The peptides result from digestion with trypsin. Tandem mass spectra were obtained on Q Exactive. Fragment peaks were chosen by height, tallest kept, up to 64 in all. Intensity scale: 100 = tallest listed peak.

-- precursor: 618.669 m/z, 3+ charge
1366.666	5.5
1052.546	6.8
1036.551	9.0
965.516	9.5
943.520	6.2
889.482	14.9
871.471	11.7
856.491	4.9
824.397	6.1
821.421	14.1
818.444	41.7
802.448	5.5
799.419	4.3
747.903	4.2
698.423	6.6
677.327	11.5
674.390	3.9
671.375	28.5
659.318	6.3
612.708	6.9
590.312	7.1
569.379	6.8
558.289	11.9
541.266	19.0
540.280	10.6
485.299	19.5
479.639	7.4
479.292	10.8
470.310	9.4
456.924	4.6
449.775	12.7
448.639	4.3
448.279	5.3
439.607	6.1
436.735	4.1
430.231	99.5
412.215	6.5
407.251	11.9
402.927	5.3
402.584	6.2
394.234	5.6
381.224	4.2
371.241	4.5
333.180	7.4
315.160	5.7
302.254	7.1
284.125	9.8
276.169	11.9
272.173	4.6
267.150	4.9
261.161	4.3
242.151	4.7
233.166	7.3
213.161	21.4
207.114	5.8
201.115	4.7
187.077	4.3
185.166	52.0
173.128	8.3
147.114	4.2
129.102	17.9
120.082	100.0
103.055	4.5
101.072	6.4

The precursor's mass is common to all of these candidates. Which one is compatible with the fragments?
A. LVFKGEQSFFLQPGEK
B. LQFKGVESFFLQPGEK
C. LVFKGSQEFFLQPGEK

A fits best. Matching the b and y ions to the spectrum gives 15 for A, 12 for B and 12 for C.

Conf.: very high, 99%
Ions assigned: 120.082 imm. F, 430.231 y4, 185.166 a2, 818.444 y7, 671.375 y6, 213.161 b2, 541.266 y5-NH3, 129.102 y1-H2O, 889.482 b8, 821.421 y14^2+, 558.289 y5, 871.471 b8-H2O, 540.280 y5-H2O, 284.125 internal PGE, 965.516 y8, 470.310 b4-H2O, 1036.551 b9, 333.180 y3, 233.166 internal FL-CO, 1052.546 y9, 101.072 imm. Q, 802.448 b7, 1366.666 y12, 242.151 internal LQ, 261.161 internal FL, 147.114 y1, 436.735 b8-NH3^2+, 674.390 b6